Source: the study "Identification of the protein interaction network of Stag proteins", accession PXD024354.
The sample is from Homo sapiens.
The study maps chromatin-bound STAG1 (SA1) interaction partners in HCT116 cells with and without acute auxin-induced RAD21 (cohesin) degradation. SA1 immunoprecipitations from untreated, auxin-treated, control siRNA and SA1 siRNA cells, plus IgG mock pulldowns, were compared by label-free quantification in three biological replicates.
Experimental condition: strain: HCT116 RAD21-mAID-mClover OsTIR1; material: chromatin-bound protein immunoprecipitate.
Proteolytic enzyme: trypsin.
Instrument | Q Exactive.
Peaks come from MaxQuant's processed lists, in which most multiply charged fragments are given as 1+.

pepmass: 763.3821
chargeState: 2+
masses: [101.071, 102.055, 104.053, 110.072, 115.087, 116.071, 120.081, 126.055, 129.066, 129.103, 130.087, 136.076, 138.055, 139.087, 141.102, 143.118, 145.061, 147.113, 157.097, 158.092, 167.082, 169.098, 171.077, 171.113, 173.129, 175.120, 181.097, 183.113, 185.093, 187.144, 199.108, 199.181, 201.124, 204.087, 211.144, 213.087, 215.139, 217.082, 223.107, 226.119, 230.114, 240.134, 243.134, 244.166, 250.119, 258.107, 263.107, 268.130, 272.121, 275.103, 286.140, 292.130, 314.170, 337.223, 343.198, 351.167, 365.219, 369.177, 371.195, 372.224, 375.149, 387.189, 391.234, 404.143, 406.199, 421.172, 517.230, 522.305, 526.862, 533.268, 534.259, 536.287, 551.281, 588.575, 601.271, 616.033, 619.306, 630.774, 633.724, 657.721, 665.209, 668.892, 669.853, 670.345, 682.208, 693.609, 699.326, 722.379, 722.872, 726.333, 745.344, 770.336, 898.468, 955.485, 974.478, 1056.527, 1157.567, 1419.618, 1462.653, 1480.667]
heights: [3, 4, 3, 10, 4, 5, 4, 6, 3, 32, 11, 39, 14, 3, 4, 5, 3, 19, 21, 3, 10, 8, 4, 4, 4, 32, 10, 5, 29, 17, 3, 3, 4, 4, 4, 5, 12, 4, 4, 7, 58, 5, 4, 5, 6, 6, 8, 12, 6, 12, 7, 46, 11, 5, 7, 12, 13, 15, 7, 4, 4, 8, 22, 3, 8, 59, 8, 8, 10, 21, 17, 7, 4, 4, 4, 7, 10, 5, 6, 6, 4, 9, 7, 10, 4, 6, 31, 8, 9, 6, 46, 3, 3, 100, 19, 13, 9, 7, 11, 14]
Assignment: PSPSTTPLPDSSPSR [90%]
Theoretical neutral mass: 1524.7420 Da
Protein match: NHS-like protein 1 (NHSL1, Q5SYE7)
Position in protein: 1180-1194
Measured neutral mass: 1524.750 Da
Residues whose order the peaks leave open: P1-S2, P3-S4, P7-L8, P9-D10, S11-S14
Peak labels: y9 955.485; y7 745.344; y1 175.120; b2 185.093; a2 157.097; y5 533.268; b4 369.177; y10 1056.527; int. PST-H2O 268.130; b4-H2O 351.167; b2-H2O 167.082; y11 1157.567; int. PSTT 387.189; int. PST 286.140; y1-NH3 158.092